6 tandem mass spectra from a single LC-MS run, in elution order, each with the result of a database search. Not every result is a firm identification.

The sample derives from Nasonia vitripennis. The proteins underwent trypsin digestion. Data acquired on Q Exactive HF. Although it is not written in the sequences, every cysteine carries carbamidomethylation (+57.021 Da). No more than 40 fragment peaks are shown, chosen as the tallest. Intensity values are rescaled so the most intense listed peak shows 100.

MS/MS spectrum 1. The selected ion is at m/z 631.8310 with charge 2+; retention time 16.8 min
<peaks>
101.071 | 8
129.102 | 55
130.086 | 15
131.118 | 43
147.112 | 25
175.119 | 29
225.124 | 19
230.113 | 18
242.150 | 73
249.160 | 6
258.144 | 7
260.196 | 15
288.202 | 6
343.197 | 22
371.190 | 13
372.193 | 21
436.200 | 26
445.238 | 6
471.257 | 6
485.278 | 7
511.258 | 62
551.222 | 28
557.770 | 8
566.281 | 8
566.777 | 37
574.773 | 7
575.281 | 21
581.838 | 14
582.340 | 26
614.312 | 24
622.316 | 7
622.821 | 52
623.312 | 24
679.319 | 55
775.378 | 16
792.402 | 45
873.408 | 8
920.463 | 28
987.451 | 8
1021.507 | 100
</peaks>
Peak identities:
  175.119 y1
  436.200 y3
  551.222 y4
  679.319 y5
  792.402 y6
  920.463 y7
  1021.507 y8
  511.258 y8^2+
  575.281 y9^2+
  242.150 b2
  343.197 b3
  471.257 b4
  775.378 y6-NH3
  566.281 y9-H2O^2+
  566.777 y9-NH3^2+
  225.124 b2-NH3
  622.821 prec-H2O^2+
  623.312 prec-NH3^2+
  230.113 internal-QT
  101.071 Imm-Q
Best hit: LQTQIKDCTR
Confidence: 0.99

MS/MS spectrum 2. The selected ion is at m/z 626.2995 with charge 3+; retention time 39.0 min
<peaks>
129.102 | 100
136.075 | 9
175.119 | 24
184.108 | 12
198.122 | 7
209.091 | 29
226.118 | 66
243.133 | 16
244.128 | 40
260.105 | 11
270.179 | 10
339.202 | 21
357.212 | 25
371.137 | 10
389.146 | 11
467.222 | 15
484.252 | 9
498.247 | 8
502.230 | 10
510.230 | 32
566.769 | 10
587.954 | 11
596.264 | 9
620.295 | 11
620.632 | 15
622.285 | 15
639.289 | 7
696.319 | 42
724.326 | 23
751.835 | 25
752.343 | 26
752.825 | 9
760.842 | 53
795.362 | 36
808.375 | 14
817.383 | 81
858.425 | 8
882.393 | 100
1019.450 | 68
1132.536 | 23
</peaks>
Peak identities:
  175.119 y1
  467.222 y3
  596.264 y4
  724.326 y5
  795.362 y6
  882.393 y7
  1019.450 y8
  510.230 y8^2+
  1132.536 y9
  566.769 y9^2+
  696.319 y11^2+
  760.842 y12^2+
  817.383 y13^2+
  587.954 y14^3+
  244.128 b2
  357.212 b3
  498.247 b8^2+
  622.285 y10-NH3^2+
  751.835 y12-H2O^2+
  808.375 y13-H2O^2+
  226.118 b2-H2O
  339.202 b3-H2O
  620.295 prec-H2O^3+
  243.133 internal-LE
  260.105 internal-MQ
  371.137 internal-EMQ-H2O
  389.146 internal-EMQ
  502.230 internal-LEMQ
  136.075 Imm-Y
  620.632 prec-H2O^3+ isotope
  752.343 y12-H2O^2+ isotope
Best hit: DKLEMQLHSAQEYER
Confidence: 0.99

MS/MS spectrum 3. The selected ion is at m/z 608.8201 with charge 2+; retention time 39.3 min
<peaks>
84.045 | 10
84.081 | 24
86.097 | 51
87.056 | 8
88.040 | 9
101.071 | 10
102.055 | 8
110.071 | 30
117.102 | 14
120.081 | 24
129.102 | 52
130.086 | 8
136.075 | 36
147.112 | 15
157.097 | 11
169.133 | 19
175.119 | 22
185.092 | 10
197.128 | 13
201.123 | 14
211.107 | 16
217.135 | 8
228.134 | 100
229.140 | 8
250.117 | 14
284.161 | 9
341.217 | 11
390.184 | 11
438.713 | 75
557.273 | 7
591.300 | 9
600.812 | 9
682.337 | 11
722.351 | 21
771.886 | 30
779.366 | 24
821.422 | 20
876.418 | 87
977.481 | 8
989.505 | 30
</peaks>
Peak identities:
  175.119 y1
  591.300 y4
  722.351 y5
  779.366 y6
  390.184 y6^2+
  876.418 y7
  438.713 y7^2+
  989.505 y8
  228.134 b2
  341.217 b3
  211.107 b2-NH3
  101.071 a1
  84.045 Imm-E-H2O
  86.097 Imm-L/I
  102.055 Imm-E
Best hit: QVLPGMMERR
Confidence: 0.90

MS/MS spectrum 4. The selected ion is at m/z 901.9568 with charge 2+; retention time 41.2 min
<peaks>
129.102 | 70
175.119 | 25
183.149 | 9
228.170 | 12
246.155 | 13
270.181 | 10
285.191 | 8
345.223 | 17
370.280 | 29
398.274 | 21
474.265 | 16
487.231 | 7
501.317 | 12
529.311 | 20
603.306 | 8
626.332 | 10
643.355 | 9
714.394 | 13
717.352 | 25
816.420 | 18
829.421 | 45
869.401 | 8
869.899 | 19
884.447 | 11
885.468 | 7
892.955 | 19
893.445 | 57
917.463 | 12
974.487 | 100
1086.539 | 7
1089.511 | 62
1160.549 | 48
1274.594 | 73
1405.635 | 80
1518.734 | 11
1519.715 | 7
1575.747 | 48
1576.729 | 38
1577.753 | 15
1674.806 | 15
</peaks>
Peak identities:
  175.119 y1
  246.155 y2
  345.223 y3
  474.265 y4
  603.306 y5
  717.352 y6
  816.420 y7
  917.463 y8
  974.487 y9
  1089.511 y10
  1160.549 y11
  1274.594 y12
  1405.635 y13
  1518.734 y14
  1575.747 y15
  1674.806 y16
  228.170 b2
  285.191 b3
  398.274 b4
  529.311 b5
  643.355 b6
  714.394 b7
  829.421 b8
  626.332 b6-NH3
  370.280 a4
  501.317 a5
  892.955 prec-H2O^2+
  893.445 prec-NH3^2+
  270.181 internal-VGI
Best hit: KVGIMNADGTVNEEVAR
Confidence: 0.99

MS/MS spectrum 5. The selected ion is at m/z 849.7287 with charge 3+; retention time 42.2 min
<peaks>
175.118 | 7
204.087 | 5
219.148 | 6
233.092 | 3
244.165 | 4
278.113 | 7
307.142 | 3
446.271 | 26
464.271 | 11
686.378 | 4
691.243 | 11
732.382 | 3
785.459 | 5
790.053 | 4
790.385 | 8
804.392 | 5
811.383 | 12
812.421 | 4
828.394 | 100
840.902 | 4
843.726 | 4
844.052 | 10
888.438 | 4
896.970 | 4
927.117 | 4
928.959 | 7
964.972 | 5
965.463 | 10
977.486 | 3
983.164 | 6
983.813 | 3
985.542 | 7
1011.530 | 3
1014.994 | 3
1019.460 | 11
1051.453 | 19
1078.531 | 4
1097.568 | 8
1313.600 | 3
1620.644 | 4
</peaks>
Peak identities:
  175.118 y1
  446.271 y4
  464.271 y8^2+
  928.959 y17^2+
  1014.994 y19^2+
  811.383 y22^3+
  691.243 b6
  1620.644 b15
  1051.453 b19^2+
  896.970 y17-CH4SO^2+
  977.486 y18-H2O^2+
  828.394 prec-CH4SO^3+
  843.726 prec-H2O^3+
  844.052 prec-NH3^3+
Best hit: DSCRGDSGGPLM[Oxidation]QQDRLPDGTLR
Confidence: 0.60

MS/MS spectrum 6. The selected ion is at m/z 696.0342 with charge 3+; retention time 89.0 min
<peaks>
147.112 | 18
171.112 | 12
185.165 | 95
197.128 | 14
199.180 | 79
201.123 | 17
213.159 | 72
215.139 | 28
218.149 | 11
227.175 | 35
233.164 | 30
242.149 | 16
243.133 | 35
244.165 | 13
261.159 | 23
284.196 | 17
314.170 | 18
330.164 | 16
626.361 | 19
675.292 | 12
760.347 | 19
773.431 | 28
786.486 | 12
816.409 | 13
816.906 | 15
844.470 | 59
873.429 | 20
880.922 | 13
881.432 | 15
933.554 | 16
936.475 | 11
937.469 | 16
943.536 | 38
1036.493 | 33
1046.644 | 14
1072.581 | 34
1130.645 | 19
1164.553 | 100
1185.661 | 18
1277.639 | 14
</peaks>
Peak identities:
  147.112 y1
  218.149 y2
  626.361 y6
  773.431 y7
  844.470 y8
  943.536 y9
  1072.581 y10
  1185.661 y11
  816.409 y15^2+
  880.922 y16^2+
  937.469 y17^2+
  213.159 b2
  201.123 y2-NH3
  185.165 a2
  171.112 internal-VA
  199.180 internal-LL-CO
  215.139 internal-LE-CO
  227.175 internal-LL
  243.133 internal-LE
  314.170 internal-LEA
  816.906 y15^2+ isotope
Best hit: VLLEAMDELEVAFSHALAK
Confidence: 0.99